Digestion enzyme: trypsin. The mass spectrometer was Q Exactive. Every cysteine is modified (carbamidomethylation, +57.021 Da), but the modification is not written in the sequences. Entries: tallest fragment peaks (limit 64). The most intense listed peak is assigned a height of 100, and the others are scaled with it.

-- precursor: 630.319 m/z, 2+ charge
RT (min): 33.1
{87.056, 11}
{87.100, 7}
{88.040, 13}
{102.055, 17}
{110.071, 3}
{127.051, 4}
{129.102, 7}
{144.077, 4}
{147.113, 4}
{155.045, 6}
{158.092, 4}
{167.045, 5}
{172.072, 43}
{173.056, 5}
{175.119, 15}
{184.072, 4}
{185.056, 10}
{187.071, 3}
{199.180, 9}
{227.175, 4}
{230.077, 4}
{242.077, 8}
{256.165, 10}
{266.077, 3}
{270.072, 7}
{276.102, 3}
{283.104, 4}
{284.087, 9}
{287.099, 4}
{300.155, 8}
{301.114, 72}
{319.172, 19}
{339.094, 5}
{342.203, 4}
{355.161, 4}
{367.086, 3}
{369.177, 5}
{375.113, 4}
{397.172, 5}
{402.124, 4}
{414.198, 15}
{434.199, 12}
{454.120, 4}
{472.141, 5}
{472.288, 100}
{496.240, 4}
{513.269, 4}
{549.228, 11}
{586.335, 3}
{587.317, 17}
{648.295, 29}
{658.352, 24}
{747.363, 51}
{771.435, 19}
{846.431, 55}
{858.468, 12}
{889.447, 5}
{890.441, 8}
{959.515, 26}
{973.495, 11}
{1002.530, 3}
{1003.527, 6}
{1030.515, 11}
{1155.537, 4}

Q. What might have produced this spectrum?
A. NGEIVVVDDSGR
Estimated probability: 90%

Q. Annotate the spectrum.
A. y1 (175.119), y3 (319.172), y4 (434.199), y5 (549.228), y6 (648.295), y7 (747.363), y8 (846.431), y9 (959.515), b2 (172.072), b3 (301.114), b4 (414.198), b5 (513.269), y1-17 (158.092), b2-17 (155.045), b3-18 (283.104), b3-17 (284.087), b4-17 (397.172), b5-17 (496.240), a1 (87.056), a2 (144.077), int. GE (187.071), int. GEI (300.155), int. EIV (342.203), int. DDSG (375.113), D immonium (88.040), E immonium (102.055)

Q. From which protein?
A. DNA-directed RNA polymerase subunit beta' (rpoC, Q1D7U2), residues 970 to 981.

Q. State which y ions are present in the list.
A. y1, y3, y4, y5, y6, y7, y8 and y9.